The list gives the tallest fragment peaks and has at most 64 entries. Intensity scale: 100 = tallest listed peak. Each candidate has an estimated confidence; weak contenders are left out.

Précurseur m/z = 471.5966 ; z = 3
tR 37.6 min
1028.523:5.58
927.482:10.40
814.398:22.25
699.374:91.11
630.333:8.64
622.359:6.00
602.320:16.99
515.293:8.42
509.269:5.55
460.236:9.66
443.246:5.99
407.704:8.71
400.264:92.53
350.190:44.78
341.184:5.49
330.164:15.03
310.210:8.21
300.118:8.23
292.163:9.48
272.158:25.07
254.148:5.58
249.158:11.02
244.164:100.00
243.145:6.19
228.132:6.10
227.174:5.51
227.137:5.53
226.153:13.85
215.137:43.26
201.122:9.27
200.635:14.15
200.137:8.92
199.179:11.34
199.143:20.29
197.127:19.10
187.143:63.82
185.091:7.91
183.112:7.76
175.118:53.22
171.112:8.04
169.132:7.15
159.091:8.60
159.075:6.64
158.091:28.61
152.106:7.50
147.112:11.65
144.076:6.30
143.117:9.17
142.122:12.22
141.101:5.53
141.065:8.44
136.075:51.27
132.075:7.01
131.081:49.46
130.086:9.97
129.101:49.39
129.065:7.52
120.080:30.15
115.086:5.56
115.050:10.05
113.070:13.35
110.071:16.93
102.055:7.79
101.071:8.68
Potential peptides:
#1 (+57.02)-TLLTLDPSDPKR (confidence 0.85)
PTMs: carbamidomethylation on the N-terminus
Calculated monoisotopic mass: 1411.7671 Da
From protein: Small ribosomal subunit protein uS4 N-terminal domain-containing protein (PTTT1_LOCUS29513, A0A8J9X856)
Protein's organism: Phaeodactylum tricornutum
Order not shown by the fragments: P10-K11
Identified fragments:
y_1 +R	175.118
y_3 +PK	400.264
y_3++	200.635
y_4 +D	515.293
y_5 +S	602.320
y_6 +P	699.374
y_6++	350.190
y_7 +D	814.398
y_7++	407.704
y_8 +L	927.482
y_9 +T	1028.523
b_1 +(+57.02)-T	159.075
b_2 +L	272.158
y_1-NH3	158.091
y_6-H2O++	341.184
b_2-H2O	254.148
a_1	131.081
a_2	244.164
PS internal	185.091
LT-CO internal	187.143
LT-H2O internal	197.127
LL-CO internal	199.179
LT internal	215.137
PK internal	226.153
LL internal	227.174
DPS internal	300.118
TLD internal	330.164
LTLD internal	443.246

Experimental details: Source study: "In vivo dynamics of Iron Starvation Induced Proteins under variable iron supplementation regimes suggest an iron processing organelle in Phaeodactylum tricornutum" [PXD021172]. The sample is from Phaeodactylum tricornutum. Recorded for this sample: material: cells. Protein cleavage by trypsin. The instrument in this experiment was Q Exactive Plus.